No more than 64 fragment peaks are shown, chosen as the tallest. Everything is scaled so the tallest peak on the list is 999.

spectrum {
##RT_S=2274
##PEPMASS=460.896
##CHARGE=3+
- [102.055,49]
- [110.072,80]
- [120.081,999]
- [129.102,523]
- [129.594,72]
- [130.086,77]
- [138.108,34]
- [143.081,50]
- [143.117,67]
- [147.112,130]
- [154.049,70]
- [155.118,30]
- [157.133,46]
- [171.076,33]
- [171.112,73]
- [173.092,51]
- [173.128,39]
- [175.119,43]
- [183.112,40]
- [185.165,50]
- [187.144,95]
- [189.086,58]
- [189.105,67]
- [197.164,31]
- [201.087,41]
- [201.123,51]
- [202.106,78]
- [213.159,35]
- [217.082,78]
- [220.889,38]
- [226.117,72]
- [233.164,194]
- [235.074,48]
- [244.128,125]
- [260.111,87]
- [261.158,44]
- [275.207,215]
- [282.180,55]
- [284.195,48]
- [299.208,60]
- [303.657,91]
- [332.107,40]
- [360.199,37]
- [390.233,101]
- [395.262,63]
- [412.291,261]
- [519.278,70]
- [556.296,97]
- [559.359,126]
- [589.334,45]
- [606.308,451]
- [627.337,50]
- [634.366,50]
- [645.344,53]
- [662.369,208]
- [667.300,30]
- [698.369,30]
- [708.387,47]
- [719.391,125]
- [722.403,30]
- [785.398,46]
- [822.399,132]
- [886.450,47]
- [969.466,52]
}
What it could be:
  FISM[Oxidation]TSAAPHFR, 99%
Monoisotopic mass: 1379.6656 Da
Bonds covered: 7 of 11
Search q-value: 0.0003
Protein: EEF1A lysine methyltransferase 4 (EEF1AKMT4, P0DPD7)
Species: Homo sapiens
Neutral mass: 1379.666 Da
Residues the ladder does not order: F1-I2, S3-M4, P9-F11
Annotation: [(120.081, "immonium F"), (233.164, "a2"), (556.296, "y4"), (110.072, "immonium H"), (627.337, "y5"), (886.450, "y8"), (785.398, "y7"), (261.158, "b2"), (175.119, "y1"), (698.369, "y6")]

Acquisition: Sample organism: Homo sapiens. Sample details: strain: HEK293; material: cell lysate; extract: GFP-Trap affinity pull-down. The sample was digested using trypsin. Mass spectrometer Q Exactive HF-X, fragmentation HCD.